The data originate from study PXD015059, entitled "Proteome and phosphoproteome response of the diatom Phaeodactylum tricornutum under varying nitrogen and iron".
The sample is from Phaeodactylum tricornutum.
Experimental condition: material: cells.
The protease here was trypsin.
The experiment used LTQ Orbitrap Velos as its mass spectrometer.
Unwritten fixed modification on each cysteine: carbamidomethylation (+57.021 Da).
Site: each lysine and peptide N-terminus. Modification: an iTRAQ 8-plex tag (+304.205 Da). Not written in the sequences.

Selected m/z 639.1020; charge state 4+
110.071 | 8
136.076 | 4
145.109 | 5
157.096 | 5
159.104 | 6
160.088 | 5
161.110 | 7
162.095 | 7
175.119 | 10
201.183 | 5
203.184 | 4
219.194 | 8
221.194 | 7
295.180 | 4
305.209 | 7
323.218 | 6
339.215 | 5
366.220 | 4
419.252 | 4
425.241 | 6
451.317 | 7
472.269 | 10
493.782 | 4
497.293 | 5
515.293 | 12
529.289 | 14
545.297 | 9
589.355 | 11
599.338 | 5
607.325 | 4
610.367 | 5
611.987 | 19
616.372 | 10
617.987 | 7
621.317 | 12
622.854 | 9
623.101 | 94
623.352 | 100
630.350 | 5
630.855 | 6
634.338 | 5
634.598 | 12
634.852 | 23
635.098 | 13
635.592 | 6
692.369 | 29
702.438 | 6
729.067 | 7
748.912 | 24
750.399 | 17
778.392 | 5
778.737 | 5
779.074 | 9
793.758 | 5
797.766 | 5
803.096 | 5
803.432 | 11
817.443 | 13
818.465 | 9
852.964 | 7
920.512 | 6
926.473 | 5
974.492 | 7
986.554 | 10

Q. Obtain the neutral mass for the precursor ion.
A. The value is 2552.379 Da, the product of (m/z − 1.00728) and 4.

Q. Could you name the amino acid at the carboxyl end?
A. That is arginine (R).

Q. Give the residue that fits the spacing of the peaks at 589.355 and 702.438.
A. Subtraction gives 113.083, which matches the residue mass of leucine or isoleucine (L/I) (113.084).

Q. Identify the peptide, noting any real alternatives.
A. NIGIM[Oxidation]AHIDAGKTTTTER
Confidence: near certain

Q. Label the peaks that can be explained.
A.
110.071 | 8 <imm H>
136.076 | 4 <?>
145.109 | 5 <?>
157.096 | 5 <?>
159.104 | 6 <?>
160.088 | 5 <?>
161.110 | 7 <?>
162.095 | 7 <?>
175.119 | 10 <y1>
201.183 | 5 <?>
203.184 | 4 <?>
219.194 | 8 <?>
221.194 | 7 <?>
295.180 | 4 <?>
305.209 | 7 <cleaved tag>
323.218 | 6 <?>
339.215 | 5 <?>
366.220 | 4 <?>
419.252 | 4 <b1>
425.241 | 6 <?>
451.317 | 7 <?>
472.269 | 10 <?>
493.782 | 4 <?>
497.293 | 5 <?>
515.293 | 12 <?>
529.289 | 14 <b7++>
545.297 | 9 <y12+++>
589.355 | 11 <b3>
599.338 | 5 <y8++>
607.325 | 4 <?>
610.367 | 5 <?>
611.987 | 19 <?>
616.372 | 10 <?>
617.987 | 7 <y14+++>
621.317 | 12 <?>
622.854 | 9 <?>
623.101 | 94 <p-CH4SO++++>
623.352 | 100 <p-CH4SO++++ isotope>
630.350 | 5 <?>
630.855 | 6 <?>
634.338 | 5 <b9-H2O++>
634.598 | 12 <p-H2O++++>
634.852 | 23 <y9++>
635.098 | 13 <?>
635.592 | 6 <?>
692.369 | 29 <y10++>
702.438 | 6 <b4>
729.067 | 7 <?>
748.912 | 24 <y11++>
750.399 | 17 <?>
778.392 | 5 <?>
778.737 | 5 <?>
779.074 | 9 <?>
793.758 | 5 <b17+++>
797.766 | 5 <?>
803.096 | 5 <?>
803.432 | 11 <?>
817.443 | 13 <y12++>
818.465 | 9 <?>
852.964 | 7 <y13++>
920.512 | 6 <b6>
926.473 | 5 <y14++>
974.492 | 7 <y15-NH3++>
986.554 | 10 <?>